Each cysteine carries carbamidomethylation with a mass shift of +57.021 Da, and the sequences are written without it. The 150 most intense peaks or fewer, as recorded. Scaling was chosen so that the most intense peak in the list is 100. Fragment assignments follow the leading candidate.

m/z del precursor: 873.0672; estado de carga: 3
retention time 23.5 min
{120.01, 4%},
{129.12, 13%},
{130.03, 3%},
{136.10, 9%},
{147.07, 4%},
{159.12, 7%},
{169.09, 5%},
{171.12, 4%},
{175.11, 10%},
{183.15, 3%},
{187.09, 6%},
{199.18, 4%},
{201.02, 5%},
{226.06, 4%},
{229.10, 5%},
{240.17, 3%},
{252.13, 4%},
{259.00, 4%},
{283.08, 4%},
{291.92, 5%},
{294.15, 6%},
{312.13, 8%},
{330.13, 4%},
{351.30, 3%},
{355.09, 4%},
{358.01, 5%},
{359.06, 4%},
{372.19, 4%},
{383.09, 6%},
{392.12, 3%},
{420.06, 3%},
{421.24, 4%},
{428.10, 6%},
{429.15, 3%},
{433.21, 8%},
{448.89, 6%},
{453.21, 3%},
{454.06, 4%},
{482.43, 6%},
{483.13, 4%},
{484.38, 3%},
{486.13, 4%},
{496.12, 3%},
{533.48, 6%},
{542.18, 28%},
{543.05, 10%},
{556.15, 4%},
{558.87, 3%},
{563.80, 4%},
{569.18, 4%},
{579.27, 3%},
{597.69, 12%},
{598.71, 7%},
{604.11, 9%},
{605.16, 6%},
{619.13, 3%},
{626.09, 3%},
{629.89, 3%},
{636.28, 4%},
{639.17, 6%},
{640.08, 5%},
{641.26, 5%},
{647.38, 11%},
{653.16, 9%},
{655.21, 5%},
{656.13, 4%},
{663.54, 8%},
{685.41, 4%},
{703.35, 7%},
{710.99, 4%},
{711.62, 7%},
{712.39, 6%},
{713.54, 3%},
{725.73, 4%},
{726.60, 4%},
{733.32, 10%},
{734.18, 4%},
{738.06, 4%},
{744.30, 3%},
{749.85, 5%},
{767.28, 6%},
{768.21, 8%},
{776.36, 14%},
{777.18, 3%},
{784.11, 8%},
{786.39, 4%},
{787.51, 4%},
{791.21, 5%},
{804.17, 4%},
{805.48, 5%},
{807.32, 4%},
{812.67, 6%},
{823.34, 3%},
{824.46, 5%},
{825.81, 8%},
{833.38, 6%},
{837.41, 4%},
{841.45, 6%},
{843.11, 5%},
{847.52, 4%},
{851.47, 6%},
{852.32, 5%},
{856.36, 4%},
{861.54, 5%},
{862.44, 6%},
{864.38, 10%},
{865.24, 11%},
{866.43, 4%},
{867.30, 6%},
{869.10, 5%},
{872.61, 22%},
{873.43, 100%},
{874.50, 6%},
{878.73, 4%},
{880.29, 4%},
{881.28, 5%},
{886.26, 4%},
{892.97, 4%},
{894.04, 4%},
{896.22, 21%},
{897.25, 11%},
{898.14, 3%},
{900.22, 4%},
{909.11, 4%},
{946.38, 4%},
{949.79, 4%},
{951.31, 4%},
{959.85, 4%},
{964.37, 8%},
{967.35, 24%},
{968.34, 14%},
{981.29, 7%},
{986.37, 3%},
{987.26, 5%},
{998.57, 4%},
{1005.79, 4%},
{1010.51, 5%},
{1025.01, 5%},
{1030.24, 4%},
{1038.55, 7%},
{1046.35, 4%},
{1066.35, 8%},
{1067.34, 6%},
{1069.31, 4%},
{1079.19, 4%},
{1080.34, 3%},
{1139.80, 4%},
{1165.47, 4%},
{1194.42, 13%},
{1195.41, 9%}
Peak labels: 175.11 is y1 +R, 312.13 is y2 +H, 604.11 is y4 +YE, 733.32 is y5 +E, 896.22 is y6 +Y, 967.35 is y7 +A, 1066.35 is y8 +V, 1038.55 is y17^2, 428.10 is b4, 542.18 is b5 +N, 639.17 is b6 +P, 865.24 is b8 +PE, 433.21 is b8^2, 964.37 is b9 +V, 1194.42 is b11 +DD, 597.69 is b11^2, 647.38 is b12^2 +V, 776.36 is b14^2 +EE, 825.81 is b15^2 +V, 861.54 is b16^2 +A, 129.12 is a1, 136.10 is imm. Y, 543.05 is b5+i, 734.18 is y5+i, 866.43 is b8+i, 897.25 is y6+i, 968.34 is y7+i, 1067.34 is y8+i
Candidate peptides:
  RAAENPPEVDDVEEVAYEYEHR: secure, 99%
Modifications: none
Molecular formula: C112H165N31O42
Intensity explained: 31%
Backbone bonds with an ion: 14 of 21
Source protein: LD46502p (qkr58E-3, Q95TJ8)
Protein positions: 241-262
Organism: Drosophila melanogaster
Neutral mass: 2616.180 Da
Residues the ladder does not order: R1-E4, P7-E8, Y19-E20

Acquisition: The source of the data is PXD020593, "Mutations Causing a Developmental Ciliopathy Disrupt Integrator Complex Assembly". Species listed for the study: Drosophila melanogaster and Homo sapiens. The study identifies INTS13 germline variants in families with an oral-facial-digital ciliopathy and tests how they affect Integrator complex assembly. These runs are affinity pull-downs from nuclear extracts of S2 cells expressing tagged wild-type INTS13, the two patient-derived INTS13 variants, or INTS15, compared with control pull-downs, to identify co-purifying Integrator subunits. Sample conditions: strain: S2. Protease: trypsin. The measurements were made on Orbitrap Fusion. Fragment m/z values are accurate only to about 0.5.